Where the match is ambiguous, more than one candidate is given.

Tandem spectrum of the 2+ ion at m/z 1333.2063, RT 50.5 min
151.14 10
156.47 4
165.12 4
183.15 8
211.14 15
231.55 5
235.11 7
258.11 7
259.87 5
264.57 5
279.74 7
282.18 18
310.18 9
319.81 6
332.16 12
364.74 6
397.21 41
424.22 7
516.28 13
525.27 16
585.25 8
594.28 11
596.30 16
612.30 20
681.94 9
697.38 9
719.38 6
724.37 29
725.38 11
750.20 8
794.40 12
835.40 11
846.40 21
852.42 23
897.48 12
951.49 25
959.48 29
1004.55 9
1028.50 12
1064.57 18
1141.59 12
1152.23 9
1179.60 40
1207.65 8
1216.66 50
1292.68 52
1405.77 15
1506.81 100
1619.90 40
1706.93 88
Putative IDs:
1. AYPLADSQLSITILDLVQQATNYK (confident, 99%)
Mods: none | Elemental formula: C120H193N29O39 | Calculated monoisotopic mass: 2664.4010 Da | Matched intensity: 77% | Cleavages seen: 18 of 23
Labelled peaks: 1506.81 [y13] | 1706.93 [y15] | 1292.68 [y11] | 397.21 [int PLAD] | 1619.90 [y14] | 1179.60 [y10] | 724.37 [y6] | 959.48 [b9] | 951.49 [y8] | 852.42 [y7] | 846.40 [b8] | 612.30 [int PLADSQ] | 1064.57 [y9] | 282.18 [int PLA] | 525.27 [y4] | 596.30 [y5] | 1405.77 [y12] | 211.14 [int PL] | 516.28 [b5] | 332.16 [b3] | 1141.59 [b11-H2O] | 1028.50 [b10-H2O] | 835.40 [y7-NH3] | 310.18 [y2] | 1207.65 [y22-NH3²⁺] | 183.15 [int PL-CO] | 235.11 [b2] | 424.22 [y3]

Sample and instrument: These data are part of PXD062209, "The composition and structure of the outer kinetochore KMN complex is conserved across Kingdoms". The sample comes from Arabidopsis thaliana. Sample conditions: material: cell suspension culture; extract: GSrhino affinity purification, on-bead digest. The protein sample was treated with trypsin for digestion. The instrument used was Q Exactive.